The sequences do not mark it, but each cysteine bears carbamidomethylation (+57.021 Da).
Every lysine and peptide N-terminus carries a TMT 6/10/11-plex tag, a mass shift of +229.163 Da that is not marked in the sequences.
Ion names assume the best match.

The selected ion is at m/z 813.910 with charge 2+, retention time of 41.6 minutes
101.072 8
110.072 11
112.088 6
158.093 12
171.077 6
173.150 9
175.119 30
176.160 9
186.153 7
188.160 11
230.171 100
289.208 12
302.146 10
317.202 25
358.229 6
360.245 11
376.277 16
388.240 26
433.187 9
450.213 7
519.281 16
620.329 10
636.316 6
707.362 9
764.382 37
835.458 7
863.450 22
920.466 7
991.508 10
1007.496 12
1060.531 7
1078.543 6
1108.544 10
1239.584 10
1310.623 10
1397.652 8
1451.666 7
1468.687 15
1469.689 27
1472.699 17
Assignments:
175.119 y1
450.213 y4
636.316 y6
920.466 y9
1007.496 y10
1108.544 y11
1239.584 y12
1310.623 y13
317.202 b1
388.240 b2
519.281 b3
620.329 b4
707.362 b5
764.382 b6
863.450 b7
991.508 b8
1078.543 b9
158.093 y1-NH3
302.146 y3-NH3
433.187 y4-NH3
1060.531 b9-H2O
289.208 a1
360.245 a2
835.458 a7
101.072 imm(Q)
112.088 imm(R-NH3)
230.171 tag ion
Likeliest peptide: SAMTSGVQSVMGSR
Confidence: strong, 90%
Matched intensity: 74% | Bonds covered: 11 of 13 | Protein: Perilipin-3 (Plin3, Q9DBG5) | Order taken from the database: M11-S13

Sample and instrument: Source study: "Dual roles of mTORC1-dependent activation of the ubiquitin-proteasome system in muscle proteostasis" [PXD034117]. The sample originates from Mus musculus. Sample conditions: material: skeletal muscle. Peptides were generated by digestion with trypsin. The experiment used Q Exactive HF as its mass spectrometer.